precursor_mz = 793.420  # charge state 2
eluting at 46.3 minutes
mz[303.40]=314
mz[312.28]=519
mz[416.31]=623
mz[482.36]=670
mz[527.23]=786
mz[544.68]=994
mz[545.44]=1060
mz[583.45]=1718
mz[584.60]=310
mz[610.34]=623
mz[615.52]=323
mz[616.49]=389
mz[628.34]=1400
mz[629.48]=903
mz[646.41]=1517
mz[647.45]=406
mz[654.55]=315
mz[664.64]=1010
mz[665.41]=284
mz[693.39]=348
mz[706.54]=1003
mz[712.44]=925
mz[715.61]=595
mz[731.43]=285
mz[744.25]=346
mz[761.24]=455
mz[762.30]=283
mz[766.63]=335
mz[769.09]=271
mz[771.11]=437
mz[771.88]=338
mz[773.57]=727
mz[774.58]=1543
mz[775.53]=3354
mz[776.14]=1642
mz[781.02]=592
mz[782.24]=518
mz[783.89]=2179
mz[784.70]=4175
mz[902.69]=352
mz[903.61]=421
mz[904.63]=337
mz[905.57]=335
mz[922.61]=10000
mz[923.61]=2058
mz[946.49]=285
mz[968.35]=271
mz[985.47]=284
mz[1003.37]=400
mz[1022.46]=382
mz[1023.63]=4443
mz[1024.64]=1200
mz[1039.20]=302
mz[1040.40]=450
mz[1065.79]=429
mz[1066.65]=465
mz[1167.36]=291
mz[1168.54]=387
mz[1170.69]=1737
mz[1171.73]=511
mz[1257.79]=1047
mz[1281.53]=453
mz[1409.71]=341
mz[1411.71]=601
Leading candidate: VGTASFTPLETGIHR, 0.99
Modified residues: none; Monoisotopic mass: 1584.8260 Da; Matched intensity: 56%; Cleavages seen: 10 of 14; Measured neutral mass: 1584.825 Da; Order not shown by the fragments: V1-G2, T3-A4, P8-L9, G12-I13
Interpreted peaks:
mz,ion
922.61,y8
1023.63,y9
784.70,precursor-H2O(2+)
923.61,y8+i
1170.69,y10
583.45,y5
646.41,b7-H2O
1024.64,y9+i
545.44,b6-H2O
1257.79,y11
706.54,b14(2+) or y13-H2O(2+)
712.44,y6
482.36,y4
416.31,b5
1411.71,b14
715.61,y13(2+)
312.28,y2
1171.73,y10+i
647.45,b7-H2O+i
584.60,y5+i

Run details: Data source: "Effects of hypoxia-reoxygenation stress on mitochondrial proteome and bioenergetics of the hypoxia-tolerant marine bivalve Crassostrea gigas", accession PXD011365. The biological source of the sample is Magallana gigas. Sample details: material: gill mitochondria. Digestion protease: trypsin. Ions fragmented via CID. Expect fragment mass errors of up to 0.5 m/z.